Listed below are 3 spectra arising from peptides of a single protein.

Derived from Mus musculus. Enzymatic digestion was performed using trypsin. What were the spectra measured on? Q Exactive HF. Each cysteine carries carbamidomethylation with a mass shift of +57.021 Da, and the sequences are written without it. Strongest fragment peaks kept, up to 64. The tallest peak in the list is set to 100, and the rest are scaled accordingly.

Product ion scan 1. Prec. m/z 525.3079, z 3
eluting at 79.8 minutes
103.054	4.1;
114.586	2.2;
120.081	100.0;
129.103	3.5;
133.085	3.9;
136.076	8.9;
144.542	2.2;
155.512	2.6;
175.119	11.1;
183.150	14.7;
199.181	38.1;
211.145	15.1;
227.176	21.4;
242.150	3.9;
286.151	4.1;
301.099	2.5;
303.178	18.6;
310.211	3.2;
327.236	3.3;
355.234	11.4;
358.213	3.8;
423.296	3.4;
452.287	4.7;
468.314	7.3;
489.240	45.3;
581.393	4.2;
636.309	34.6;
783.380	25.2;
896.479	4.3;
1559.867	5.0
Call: LLLIGAPLFFGEQR 99%
Peak labels: 120.081 immonium F | 489.240 y4 | 199.181 a2 | 636.309 y5 | 783.380 y6 | 227.176 b2 | 303.178 y2 | 211.145 int. PL | 183.150 int. PL-CO | 355.234 int. LIGA | 175.119 y1 | 286.151 y2-NH3 | 242.150 int. IGA | 358.213 int. PLF

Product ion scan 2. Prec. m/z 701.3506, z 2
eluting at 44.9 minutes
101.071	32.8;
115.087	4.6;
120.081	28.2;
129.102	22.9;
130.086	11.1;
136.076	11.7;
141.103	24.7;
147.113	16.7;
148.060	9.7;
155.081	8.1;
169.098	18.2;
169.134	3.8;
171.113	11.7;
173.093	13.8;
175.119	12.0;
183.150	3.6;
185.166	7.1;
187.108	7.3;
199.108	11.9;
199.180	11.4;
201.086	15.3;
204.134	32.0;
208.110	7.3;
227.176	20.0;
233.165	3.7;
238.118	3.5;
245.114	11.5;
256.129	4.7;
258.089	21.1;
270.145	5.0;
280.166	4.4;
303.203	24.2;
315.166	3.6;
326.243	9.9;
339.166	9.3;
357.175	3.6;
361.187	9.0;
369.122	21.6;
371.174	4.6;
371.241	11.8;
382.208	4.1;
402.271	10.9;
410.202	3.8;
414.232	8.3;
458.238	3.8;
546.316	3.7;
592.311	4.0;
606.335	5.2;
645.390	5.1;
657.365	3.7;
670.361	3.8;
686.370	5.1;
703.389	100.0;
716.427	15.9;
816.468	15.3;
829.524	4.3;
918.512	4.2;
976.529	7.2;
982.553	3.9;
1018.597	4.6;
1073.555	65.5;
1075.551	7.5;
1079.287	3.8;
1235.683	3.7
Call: AEQPCLPGVQFR 99%
Peak labels: 703.389 y6 | 1073.555 y9 | 101.071 immonium Q | 120.081 immonium F | 816.468 y7 | 201.086 b2 | 173.093 a2 | 175.119 y1 | 606.335 y5 | 371.174 int. PCL | 382.208 int. PGVQ

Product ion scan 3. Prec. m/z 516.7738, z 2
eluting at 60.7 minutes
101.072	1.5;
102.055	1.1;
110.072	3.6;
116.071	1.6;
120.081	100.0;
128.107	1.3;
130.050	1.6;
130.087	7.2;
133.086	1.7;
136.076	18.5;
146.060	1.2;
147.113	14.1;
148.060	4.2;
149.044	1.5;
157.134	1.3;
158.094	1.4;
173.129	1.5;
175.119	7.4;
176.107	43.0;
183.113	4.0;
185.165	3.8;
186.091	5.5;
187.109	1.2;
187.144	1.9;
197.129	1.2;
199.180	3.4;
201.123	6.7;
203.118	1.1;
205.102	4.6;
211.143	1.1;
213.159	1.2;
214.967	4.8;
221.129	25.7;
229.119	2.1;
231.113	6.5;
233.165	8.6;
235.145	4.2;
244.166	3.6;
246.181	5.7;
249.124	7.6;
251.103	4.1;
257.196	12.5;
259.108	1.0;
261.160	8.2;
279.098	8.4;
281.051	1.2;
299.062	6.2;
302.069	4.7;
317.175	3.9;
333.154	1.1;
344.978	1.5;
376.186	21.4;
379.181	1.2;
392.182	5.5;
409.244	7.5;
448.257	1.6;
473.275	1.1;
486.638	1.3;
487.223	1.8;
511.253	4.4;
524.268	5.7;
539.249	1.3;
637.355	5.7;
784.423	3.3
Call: FTFLDYVK 99%
Peak labels: 120.081 immonium F | 221.129 a2 | 376.186 int. FLD | 136.076 immonium Y | 147.113 y1 | 233.165 int. FL-CO | 279.098 int. DY | 261.160 int. FL | 249.124 b2 | 409.244 y3 | 130.087 y1-NH3 | 201.123 int. LD-CO | 231.113 b2-H2O | 524.268 y4 | 246.181 y2 | 637.355 y5 | 392.182 int. LDY | 251.103 int. DY-CO | 784.423 y6 | 229.119 int. LD | 539.249 int. FLDY

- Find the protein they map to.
  Integrin alpha-L (Itgal, P24063).

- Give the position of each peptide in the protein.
  FTFLDYVK (203-210), LLLIGAPLFFGEQR (475-488), AEQPCLPGVQFR (1006-1017).

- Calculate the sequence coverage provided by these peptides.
  In residues: 34 of 1162, or 3%.